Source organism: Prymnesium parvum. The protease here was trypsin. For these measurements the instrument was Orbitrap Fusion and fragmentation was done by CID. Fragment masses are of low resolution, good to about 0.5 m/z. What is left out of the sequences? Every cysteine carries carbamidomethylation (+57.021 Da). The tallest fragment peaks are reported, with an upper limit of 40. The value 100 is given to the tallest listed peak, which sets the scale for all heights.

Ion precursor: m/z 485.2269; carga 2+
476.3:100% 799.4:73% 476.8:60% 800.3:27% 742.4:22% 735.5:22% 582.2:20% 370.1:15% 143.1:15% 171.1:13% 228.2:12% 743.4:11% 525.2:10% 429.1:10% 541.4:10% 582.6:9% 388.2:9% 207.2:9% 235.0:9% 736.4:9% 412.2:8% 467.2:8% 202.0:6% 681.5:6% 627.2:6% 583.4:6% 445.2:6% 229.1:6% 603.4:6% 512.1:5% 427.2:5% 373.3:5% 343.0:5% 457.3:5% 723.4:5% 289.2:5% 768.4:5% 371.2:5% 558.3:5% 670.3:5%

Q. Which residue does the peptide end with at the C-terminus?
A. It is lysine (K).

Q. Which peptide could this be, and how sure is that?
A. GIGDTEYSK (confident)

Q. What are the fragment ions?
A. 143.1 = a2, 171.1 = b2, 228.2 = b3, 427.2 = b5-NH3, 476.3 = prec-H2O 2+, 627.2 = y5, 736.4 = b7, 742.4 = y6, 743.4 = y6 iso1, 799.4 = y7, 800.3 = y7 iso1

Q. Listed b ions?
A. b2, b3 and b7.